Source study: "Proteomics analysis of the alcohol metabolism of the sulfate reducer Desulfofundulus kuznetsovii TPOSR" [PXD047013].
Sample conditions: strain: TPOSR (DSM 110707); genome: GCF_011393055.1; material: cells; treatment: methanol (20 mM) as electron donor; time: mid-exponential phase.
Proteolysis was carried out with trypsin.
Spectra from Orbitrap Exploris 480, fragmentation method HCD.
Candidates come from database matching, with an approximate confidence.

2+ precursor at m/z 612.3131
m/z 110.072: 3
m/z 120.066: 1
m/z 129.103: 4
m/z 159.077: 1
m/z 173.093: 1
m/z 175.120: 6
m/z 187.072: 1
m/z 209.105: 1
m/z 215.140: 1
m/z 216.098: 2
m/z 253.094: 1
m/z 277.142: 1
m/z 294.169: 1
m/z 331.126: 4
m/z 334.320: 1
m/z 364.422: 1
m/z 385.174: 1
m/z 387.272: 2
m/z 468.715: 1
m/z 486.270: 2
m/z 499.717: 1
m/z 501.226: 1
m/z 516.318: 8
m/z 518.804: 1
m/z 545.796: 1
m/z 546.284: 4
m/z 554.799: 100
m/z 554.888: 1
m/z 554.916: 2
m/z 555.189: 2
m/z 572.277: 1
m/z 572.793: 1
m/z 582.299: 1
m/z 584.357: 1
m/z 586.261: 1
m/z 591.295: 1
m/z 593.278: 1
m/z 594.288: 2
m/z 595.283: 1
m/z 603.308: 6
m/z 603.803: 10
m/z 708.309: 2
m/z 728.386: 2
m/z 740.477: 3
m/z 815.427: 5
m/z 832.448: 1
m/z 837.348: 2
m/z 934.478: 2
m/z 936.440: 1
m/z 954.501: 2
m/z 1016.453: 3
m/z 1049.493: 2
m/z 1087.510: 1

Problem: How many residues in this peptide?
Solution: A total of 10 residues.

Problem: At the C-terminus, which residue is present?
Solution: Arginine [R].

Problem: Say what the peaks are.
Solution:
110.072 Imm-H
175.120 y1
253.094 b2
294.169 int HR
387.272 y3
468.715 b8^2
486.270 y8^2
516.318 y4
545.796 y9-H2O^2
546.284 y9-NH3^2
554.799 y9^2
593.278 b5
603.308 p-H2O^2
603.803 p-NH3^2
708.309 b6
728.386 y6
815.427 y7
837.348 b7
954.501 y8-NH3
1049.493 b9

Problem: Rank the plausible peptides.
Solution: DHRSPDEVLR (0.99)

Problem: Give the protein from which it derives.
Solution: Iron-only hydrogenase maturation protein HydG (SAMN02745219_01259, A0A1M6ENG3, Desulfofundulus thermosubterraneus), residues 363 to 372.

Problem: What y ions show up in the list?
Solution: y1, y3, y4, y6, y7, y8 and y9.

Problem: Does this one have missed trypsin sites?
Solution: 1, located after R3.

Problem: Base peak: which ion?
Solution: The signal at m/z 554.799 corresponds to y9^2, namely the last 9 residues (HRSPDEVLR), charge 2+.